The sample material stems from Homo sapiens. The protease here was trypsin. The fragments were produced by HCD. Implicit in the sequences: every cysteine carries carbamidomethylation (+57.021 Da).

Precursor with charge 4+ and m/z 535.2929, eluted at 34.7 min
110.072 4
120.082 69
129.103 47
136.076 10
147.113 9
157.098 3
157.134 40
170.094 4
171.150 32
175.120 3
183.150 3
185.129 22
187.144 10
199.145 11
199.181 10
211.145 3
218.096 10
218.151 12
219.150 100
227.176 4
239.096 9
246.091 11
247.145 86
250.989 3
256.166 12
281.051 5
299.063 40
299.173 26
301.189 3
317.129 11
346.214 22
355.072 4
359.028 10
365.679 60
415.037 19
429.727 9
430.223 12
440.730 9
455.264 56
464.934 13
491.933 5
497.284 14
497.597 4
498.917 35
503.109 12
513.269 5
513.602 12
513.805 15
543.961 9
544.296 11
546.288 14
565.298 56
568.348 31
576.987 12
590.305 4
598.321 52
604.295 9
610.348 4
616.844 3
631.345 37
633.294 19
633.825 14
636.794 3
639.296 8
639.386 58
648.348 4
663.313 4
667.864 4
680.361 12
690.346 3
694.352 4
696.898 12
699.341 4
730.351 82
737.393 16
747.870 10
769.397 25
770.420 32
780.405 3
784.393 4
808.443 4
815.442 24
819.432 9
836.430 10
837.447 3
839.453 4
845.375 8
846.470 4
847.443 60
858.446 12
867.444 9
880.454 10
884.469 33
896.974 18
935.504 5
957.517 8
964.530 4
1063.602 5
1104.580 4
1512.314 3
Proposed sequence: VFVVGVGM[Oxidation]TKFVKPGAENSR, 0.99
Modified residues: oxidation on M8
Chemical formula: C96H156N26O27S
Theoretical neutral mass: 2137.1354 Da
Bonds covered: 13 of 19
Matched peaks: 219.150 a(2), 247.145 b(2), 730.351 y(7), 120.082 F immonium, 365.679 y(7)^2+, 847.443 y(16)^2+, 565.298 y(16)^3+, 598.321 y(17)^3+, 129.103 internal VG-CO, 631.345 y(18)^3+, 171.150 internal VV-CO, 769.397 y(14)^2+, 815.442 y(16)-CH4SO^2+, 346.214 b(3), 633.294 y(6), 896.974 y(17)^2+, 737.393 y(14)-CH4SO^2+, 546.288 y(15)^3+, 858.446 y(8), 680.361 y(19)^3+, 256.166 internal VVG, 199.145 internal VV, 429.727 y(8)^2+, 957.517 y(9), 513.269 y(14)^3+, 1104.580 y(10), 616.844 y(11)^2+, 175.120 y(1), 157.098 internal VG